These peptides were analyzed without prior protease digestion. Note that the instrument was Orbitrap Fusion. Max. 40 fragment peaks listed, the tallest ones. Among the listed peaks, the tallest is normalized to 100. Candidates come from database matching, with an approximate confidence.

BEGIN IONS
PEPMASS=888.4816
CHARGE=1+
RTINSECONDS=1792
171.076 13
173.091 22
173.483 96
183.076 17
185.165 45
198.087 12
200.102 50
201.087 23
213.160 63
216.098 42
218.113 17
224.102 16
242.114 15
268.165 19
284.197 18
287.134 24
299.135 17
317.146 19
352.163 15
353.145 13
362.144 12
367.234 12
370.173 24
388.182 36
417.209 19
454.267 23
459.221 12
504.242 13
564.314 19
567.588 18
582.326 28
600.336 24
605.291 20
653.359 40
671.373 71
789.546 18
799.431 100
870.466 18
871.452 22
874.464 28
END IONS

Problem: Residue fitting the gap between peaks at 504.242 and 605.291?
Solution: Gap 101.049: threonine (T), residue mass 101.048.

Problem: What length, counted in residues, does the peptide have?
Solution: Length: 9 residues.

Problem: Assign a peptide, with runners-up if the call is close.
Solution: VLATSQAQA (0.99)

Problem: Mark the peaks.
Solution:
- 173.091: internal-AT
- 185.165: a2
- 198.087: internal-SQ-H2O
- 200.102: y2-H2O
- 213.160: b2
- 216.098: internal-SQ
- 218.113: y2
- 284.197: b3
- 287.134: internal-SQA
- 299.135: internal-TSQ-H2O
- 317.146: internal-TSQ
- 367.234: b4-H2O
- 388.182: internal-ATSQ
- 417.209: y4
- 454.267: b5-H2O
- 504.242: y5
- 582.326: b6-H2O
- 600.336: b6
- 605.291: y6
- 653.359: b7-H2O
- 671.373: b7
- 799.431: b8
- 870.466: prec-H2O
- 871.452: prec-NH3

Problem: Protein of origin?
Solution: Acyl-CoA 6-desaturase (FADS2, O95864), residues 167 to 175.

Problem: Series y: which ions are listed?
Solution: y2, y4, y5 and y6.

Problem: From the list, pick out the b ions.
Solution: b2, b3, b6, b7 and b8.